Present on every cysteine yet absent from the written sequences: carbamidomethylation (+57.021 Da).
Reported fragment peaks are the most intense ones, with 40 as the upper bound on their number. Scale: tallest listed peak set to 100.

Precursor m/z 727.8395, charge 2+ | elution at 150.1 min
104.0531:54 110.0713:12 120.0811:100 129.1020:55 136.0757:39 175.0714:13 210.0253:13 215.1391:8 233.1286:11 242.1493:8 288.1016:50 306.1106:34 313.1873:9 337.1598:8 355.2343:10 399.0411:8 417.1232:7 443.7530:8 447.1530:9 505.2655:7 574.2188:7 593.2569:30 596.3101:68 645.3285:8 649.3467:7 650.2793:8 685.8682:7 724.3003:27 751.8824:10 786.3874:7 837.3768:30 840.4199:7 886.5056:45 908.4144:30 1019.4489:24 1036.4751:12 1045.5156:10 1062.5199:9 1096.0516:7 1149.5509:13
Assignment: SSMLQALMGEMEK
Assignment confidence: confident
PTMs: none
Theoretical neutral mass: 1453.6615 Da
Mass error: +2.0 ppm
Bond coverage: 7 of 12
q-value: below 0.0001
Peak labels:
593.2569  y5
724.3003  y6
837.3768  y7
908.4144  y8
1036.4751  y9
1149.5509  y10
175.0714  b2
306.1106  b3
129.1020  y1-H2O
1019.4489  y9-NH3
288.1016  b3-H2O
313.1873  LQA internal
447.1530  GEME internal
104.0531  imm M

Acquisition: The sample was taken from Caenorhabditis elegans. Sample details: material: whole worms; extract: tryptic digest of worm lysate. The protein sample was treated with trypsin for digestion. Data were collected on Q Exactive.